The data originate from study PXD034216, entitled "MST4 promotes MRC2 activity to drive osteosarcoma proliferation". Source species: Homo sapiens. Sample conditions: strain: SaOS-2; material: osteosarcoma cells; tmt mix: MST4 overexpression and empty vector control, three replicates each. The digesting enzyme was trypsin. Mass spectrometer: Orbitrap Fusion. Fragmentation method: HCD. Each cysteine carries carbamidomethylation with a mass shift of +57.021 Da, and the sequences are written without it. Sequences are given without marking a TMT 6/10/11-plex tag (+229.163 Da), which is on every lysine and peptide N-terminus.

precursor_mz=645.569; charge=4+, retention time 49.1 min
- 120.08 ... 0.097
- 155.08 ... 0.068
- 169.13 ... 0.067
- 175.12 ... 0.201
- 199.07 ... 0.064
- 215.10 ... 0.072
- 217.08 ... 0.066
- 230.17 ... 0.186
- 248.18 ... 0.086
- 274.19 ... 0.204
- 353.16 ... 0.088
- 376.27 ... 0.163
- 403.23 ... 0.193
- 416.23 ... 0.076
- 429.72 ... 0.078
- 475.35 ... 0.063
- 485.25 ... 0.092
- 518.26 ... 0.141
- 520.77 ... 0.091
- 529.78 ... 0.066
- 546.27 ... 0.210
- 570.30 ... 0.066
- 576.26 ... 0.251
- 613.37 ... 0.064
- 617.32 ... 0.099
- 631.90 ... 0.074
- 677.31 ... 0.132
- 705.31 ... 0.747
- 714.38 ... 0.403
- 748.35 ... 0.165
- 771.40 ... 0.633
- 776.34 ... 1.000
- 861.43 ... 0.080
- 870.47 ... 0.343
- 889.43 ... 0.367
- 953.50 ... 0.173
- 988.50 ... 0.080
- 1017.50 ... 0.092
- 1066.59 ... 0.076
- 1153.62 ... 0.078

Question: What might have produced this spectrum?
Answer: EGCEAIVDTGTSLM(+15.99)VGPVDEVR [0.99]

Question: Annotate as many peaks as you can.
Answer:
175.12,y1 +R
274.19,y2 +V
403.23,y3 +E
518.26,y4 +D
617.32,y5 +V
714.38,y6 +P
771.40,y7 +G
870.47,y8 +V
1017.50,y9 +M(+15.99)
416.23,b2 +EG
576.26,b3 +C
705.31,b4 +E
776.34,b5 +A
889.43,b6 +I
988.50,b7 +V
953.50,y9-64
1066.59,y10-64
1153.62,y11-64
677.31,a4
748.35,a5
861.43,a6
155.08,int. GP
199.07,int. DT-18
215.10,int. VD
217.08,int. DT
230.17,tag ion